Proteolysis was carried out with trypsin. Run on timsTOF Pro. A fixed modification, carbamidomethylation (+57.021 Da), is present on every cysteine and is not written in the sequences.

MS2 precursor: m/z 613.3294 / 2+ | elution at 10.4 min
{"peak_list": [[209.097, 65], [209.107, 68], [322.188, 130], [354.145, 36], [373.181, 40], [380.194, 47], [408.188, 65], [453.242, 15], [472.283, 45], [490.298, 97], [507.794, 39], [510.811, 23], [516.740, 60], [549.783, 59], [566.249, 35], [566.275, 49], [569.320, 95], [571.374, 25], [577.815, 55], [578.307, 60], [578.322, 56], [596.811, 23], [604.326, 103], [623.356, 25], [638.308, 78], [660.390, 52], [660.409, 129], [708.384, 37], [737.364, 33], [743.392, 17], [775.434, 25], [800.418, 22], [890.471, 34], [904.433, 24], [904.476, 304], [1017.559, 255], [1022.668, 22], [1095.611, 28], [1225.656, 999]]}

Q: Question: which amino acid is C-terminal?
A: Lysine, symbol K.

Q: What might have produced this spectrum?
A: AHIEDAVSKGAK (confident, 99%)

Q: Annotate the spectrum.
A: [(1225.656, "prec+"), (904.476, "y9+"), (1017.559, "y10+"), (322.188, "b3+"), (660.409, "y7+"), (604.326, "prec-H2O++"), (490.298, "y5+"), (209.107, "b2+"), (578.322, "y11++ iso1"), (577.815, "y11++"), (380.194, "int HIE"), (472.283, "y5-H2O+"), (775.434, "y8+")]

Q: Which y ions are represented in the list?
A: y5, y7, y8, y9, y10 and y11.

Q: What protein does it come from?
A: GabD, succinate-semialdehyde dehydrogenase (gabD, Q57BN6), residues 343 to 354.

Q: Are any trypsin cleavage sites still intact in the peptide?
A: Cleavage did not occur after K9; the total is 1.